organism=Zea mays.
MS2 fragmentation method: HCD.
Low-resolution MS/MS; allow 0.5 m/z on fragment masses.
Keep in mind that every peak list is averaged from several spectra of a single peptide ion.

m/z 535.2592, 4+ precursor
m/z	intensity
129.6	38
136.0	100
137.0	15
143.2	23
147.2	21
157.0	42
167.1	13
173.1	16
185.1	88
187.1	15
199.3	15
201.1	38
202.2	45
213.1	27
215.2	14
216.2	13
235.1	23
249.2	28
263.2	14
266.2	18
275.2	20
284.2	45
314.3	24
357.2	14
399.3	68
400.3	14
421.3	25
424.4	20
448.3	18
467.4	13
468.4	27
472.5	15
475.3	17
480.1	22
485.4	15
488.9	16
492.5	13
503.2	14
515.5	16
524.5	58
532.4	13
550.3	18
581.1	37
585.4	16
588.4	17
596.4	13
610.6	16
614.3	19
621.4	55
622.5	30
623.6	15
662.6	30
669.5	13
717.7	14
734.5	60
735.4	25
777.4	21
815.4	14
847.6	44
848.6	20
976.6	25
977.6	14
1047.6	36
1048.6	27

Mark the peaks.
immonium Y at 136.0, y1 at 147.2, b2-NH3 at 185.1, b2 at 202.2, y2 at 284.2, y3 at 421.3, y7++ at 424.4, b5 at 485.4, y8++ at 488.9, y9-H2O++ at 515.5, y9++ at 524.5, y4-H2O at 532.4, y4 at 550.3, y10++ at 581.1, y16+++ at 614.3, y5 at 621.4, y5 isotope at 622.5, y11++ at 662.6, y6 at 734.5, y6 isotope at 735.4, b8 at 815.4, y7 at 847.6, y7 isotope at 848.6, y8 at 976.6, y8 isotope at 977.6, y9 at 1047.6, y9 isotope at 1048.6

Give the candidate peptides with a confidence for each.
* SNPDADSQYLAELLAEHHK [99%]

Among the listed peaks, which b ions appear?
b2, b5 and b8.